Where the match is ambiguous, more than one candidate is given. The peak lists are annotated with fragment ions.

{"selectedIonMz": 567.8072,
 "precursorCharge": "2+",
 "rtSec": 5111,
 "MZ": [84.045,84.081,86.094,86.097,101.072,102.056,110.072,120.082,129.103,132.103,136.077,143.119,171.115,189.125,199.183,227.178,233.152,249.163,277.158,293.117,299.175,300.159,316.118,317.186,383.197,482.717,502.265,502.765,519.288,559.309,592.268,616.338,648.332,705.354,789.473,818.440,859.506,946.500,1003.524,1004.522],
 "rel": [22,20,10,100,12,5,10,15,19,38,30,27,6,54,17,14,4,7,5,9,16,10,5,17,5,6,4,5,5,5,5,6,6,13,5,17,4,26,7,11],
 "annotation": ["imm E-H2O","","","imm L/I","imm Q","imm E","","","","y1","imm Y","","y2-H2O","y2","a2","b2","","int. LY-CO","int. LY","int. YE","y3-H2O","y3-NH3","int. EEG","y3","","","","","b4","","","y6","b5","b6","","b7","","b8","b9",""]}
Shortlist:
#1 ILYEEGIQGL, probability 99%
Modified residues: none
Monoisotopic mass: 1133.5968 Da
Explained intensity: 74%
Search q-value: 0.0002
Protein match: Mitochondrial S-adenosylmethionine carrier protein (SLC25A26, Q70HW3)
Organism: Homo sapiens
Residues the ladder does not order: Y3-E4

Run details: The sample derives from Homo sapiens. Sample details: run type: fraction series; strain: SK-N-MC expressing HLA-A*02:01; material: cells; health: Ewing sarcoma; treatment: interferon gamma; dose: 100 IU/mL; time: 24 h; extract: HLA class I peptides (bb7.2 immunoprecipitation); fraction: 3. No protease digestion was performed before the peptides were measured. Acquisition: HCD on Orbitrap Fusion.